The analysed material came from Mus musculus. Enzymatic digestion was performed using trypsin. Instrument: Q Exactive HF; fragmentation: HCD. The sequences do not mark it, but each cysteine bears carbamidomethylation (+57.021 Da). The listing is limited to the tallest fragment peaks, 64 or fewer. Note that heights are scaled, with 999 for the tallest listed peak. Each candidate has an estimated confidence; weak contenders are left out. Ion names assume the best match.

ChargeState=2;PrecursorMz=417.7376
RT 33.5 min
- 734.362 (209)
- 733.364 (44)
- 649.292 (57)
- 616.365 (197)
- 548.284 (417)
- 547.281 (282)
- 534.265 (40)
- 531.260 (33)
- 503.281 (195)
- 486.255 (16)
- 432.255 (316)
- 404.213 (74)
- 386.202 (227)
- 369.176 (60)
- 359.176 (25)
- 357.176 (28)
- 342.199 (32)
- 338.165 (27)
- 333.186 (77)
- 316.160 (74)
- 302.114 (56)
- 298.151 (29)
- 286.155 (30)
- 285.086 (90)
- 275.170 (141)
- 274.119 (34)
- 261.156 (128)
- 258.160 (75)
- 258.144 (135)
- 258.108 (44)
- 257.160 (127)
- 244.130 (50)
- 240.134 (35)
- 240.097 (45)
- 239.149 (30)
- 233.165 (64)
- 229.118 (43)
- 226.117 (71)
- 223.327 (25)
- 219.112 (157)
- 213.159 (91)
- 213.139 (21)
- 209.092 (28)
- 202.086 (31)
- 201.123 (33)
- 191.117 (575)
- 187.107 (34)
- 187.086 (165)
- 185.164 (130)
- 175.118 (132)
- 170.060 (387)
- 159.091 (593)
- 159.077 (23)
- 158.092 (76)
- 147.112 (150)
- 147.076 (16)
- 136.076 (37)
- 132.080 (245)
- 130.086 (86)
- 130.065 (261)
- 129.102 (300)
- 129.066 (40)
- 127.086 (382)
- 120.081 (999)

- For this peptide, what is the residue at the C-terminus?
  Lysine, symbol K.

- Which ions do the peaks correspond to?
  m/z 120.081: imm F
m/z 129.102: y1-H2O
m/z 130.086: y1-NH3
m/z 147.112: y1
m/z 191.117: a2
m/z 219.112: b2
m/z 257.160: y2-H2O
m/z 258.144: y2-NH3
m/z 275.170: y2
m/z 342.199: internal LVE
m/z 357.176: internal VEQ
m/z 386.202: y3-H2O
m/z 404.213: y3
m/z 486.255: y4-NH3
m/z 503.281: y4
m/z 616.365: y5

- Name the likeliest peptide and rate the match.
  AFLVEQK
Confidence: 99%

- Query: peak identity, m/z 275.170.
  The ion at m/z 275.170 is y2, corresponding to the last 2 residues (QK), charge 1+.